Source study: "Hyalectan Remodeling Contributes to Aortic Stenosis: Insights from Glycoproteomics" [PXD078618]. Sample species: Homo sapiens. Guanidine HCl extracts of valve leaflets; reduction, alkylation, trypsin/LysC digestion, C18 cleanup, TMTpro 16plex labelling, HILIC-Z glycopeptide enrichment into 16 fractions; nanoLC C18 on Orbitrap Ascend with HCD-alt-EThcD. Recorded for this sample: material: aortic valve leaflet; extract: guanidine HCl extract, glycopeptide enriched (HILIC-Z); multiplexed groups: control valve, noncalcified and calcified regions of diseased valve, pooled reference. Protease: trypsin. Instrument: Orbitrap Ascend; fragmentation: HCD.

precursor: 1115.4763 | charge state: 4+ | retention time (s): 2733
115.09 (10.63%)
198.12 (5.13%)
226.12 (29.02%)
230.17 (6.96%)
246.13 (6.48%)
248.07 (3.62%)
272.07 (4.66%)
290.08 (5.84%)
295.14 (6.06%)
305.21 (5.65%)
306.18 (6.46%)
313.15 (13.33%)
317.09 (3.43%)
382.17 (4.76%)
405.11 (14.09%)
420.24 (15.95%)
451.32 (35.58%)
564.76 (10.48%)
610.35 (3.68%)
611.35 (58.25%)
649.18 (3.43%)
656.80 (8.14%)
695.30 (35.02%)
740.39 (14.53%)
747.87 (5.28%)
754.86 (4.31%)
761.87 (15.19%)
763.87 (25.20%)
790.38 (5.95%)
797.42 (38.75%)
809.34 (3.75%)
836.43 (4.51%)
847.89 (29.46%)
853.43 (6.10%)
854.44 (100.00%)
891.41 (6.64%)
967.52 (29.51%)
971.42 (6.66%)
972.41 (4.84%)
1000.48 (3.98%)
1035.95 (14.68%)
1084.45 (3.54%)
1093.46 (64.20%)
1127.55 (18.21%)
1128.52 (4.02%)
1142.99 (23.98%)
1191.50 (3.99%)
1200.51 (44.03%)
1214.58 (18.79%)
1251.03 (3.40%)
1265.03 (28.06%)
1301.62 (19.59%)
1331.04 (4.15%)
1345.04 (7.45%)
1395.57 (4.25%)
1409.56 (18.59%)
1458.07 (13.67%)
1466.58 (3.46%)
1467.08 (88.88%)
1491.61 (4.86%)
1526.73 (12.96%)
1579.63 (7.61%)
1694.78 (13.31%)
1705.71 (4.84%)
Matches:
* [+304.2071]-DC[+57.0215]DGGYRPSPLGDSC[+57.0215]EDVDEC[+57.0215]EDPQSSC[+57.0215]LGGEC[+57.0215]K[+304.2071] (secure, 99%)
Precursor mass error: +4.0 ppm
Bonds covered: 28 of 33
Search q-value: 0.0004
Source protein: Latent-transforming growth factor beta-binding protein 2 (LTBP2, Q14767)
Organism: Homo sapiens
Neutral mass: 4457.876 Da
Residues whose order the peaks leave open: C2-D3, P8-S9, P10-L11, P24-Q25
Marked peaks: 198.12 = int. PQ-CO, 226.12 = int. PQ, 248.07 = int. SC[+57.0215], 272.07 = int. C[+57.0215]E-H2O, 290.08 = int. C[+57.0215]E, 295.14 = int. PQS-H2O, 305.21 = whole tag, 306.18 = y2++, 313.15 = int. PQS, 405.11 = int. C[+57.0215]ED, 420.24 = b1, 451.32 = y1, 564.76 = b7++, 611.35 = y2, 656.80 = b9++, 695.30 = b3, 740.39 = y3, 754.86 = y11-H2O++, 761.87 = b11++, 763.87 = y11++, 790.38 = b12++, 797.42 = y4, 809.34 = b5, 836.43 = y5-H2O, 847.89 = b13++, 854.44 = y5, 891.41 = b14++, 967.52 = y6, 971.42 = b15++, 972.41 = b6, 1035.95 = b16++, 1084.45 = b17-H2O++, 1093.46 = b17++, 1127.55 = y7, 1128.52 = b7, 1142.99 = b18++, 1191.50 = b19-H2O++, 1200.51 = b19++, 1214.58 = y8, 1265.03 = b20++, 1301.62 = y9, 1345.04 = b21++, 1409.56 = b22++, 1458.07 = b23-H2O++, 1467.08 = b23++, 1526.73 = y11, 1579.63 = b25++, 1694.78 = b13